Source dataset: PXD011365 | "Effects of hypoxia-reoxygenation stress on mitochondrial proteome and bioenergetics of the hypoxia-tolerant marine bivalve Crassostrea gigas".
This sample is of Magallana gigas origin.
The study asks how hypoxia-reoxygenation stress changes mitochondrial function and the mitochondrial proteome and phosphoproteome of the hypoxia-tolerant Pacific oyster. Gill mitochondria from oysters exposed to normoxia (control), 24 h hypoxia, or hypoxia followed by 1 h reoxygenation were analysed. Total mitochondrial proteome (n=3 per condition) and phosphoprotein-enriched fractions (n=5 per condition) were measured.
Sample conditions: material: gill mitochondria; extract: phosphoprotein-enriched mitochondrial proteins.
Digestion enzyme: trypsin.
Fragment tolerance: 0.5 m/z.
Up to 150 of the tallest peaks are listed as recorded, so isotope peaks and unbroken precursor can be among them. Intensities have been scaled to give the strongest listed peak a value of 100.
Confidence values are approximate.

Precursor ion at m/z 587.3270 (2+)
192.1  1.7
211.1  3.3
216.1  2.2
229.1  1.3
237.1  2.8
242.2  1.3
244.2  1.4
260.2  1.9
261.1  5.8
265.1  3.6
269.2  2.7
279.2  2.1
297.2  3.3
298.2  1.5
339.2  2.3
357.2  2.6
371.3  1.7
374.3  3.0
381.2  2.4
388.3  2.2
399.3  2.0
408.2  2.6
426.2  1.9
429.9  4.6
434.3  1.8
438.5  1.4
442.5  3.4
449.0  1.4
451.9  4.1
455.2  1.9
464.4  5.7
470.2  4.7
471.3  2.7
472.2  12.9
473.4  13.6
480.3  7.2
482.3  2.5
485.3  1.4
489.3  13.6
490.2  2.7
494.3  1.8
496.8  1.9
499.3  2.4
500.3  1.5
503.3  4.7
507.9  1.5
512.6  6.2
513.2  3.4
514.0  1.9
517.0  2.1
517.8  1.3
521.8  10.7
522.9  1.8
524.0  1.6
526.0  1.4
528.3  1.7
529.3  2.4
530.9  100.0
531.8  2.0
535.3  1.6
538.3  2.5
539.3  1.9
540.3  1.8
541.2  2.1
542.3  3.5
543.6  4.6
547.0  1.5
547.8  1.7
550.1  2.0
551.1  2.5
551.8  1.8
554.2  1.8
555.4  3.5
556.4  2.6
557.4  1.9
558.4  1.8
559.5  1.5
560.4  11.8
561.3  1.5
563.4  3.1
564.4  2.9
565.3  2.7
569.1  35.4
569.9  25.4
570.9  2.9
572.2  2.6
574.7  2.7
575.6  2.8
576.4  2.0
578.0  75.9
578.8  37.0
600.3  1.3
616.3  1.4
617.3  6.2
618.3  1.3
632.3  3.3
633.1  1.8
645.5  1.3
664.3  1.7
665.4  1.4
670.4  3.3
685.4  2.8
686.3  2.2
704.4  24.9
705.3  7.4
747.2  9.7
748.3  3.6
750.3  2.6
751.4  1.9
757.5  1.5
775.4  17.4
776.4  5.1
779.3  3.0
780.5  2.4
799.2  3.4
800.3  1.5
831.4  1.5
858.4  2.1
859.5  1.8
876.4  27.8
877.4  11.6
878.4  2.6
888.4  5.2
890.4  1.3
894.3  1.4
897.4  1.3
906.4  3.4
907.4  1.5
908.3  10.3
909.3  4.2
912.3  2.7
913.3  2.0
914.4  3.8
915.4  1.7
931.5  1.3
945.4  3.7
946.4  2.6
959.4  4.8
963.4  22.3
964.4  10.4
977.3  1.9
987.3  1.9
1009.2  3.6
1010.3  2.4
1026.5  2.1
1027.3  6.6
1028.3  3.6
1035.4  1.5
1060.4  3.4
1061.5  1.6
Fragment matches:
211.1  b2
381.2  b4-H2O
470.2  b5
472.2  y4-NH3
473.4  y9-H2O++
489.3  y4
490.2  y4 isotope
521.8  y10-H2O++
530.9  y10++
578.0  p-H2O++
617.3  y5
618.3  y5 isotope
685.4  b7
704.4  y6
705.3  y6 isotope
775.4  y7
776.4  y7 isotope
858.4  y8-H2O
876.4  y8
877.4  y8 isotope
914.4  b9
915.4  b9 isotope
963.4  y9
964.4  y9 isotope
1060.4  y10
1061.5  y10 isotope
Interpretation: LPSTASQTQIK
Match confidence: 0.99
Modifications: none
Molecular formula: C50H88N14O18
Monoisotopic mass: 1172.6401 Da
Mass error: -0.6 ppm
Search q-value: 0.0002
Precursor neutral mass: 1172.639 Da
Order not fixed by the main ion series: T8-Q9, I10-K11